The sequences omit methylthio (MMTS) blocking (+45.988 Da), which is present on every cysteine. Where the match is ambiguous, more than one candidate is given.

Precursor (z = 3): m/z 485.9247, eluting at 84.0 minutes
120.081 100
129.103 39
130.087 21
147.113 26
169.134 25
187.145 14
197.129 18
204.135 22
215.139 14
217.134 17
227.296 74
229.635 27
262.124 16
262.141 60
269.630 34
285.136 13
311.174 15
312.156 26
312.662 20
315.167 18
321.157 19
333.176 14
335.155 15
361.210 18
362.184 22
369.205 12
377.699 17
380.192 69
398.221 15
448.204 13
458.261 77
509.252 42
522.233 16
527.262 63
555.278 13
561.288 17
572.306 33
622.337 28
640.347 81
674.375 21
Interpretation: EIHFLPFNPVDK (confidence 99%)
Monoisotopic mass: 1454.7558 Da
Error: -2.4 ppm
Backbone bonds with an ion: 9 of 11
Precursor neutral mass: 1454.752 Da
Order not fixed by the main ion series: E1-H3
Ions assigned: 120.081 is immonium F; 129.103 is y_1-18; 130.087 is y_1-17; 147.113 is y_1; 169.134 is int(PV-28); 197.129 is int(PV); 215.139 is a_2; 229.635 is y_4^2; 262.141 is y_2; 285.136 is int(HF); 311.174 is int(NPV); 312.156 is int(PVD); 361.210 is y_3; 362.184 is b_3-18; 369.205 is b_6^2; 380.192 is b_3; 398.221 is int(IHF); 458.261 is y_4; 509.252 is b_4-18; 527.262 is b_4; 555.278 is y_5-17; 572.306 is y_5; 622.337 is b_5-18; 640.347 is b_5

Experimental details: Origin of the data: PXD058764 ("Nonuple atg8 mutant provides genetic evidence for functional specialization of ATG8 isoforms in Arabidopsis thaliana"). The sample was taken from Arabidopsis thaliana. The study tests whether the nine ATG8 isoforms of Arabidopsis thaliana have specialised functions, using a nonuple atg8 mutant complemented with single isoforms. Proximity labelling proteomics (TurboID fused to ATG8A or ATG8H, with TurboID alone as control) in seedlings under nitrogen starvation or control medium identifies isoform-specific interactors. Sample details: strain: Col-0; material: seedlings, 7-day-old; extract: streptavidin pull-down of biotinylated proteins, on-bead trypsin digest. The digest was prepared with trypsin. Instrument and fragmentation method: Orbitrap Exploris 480, HCD.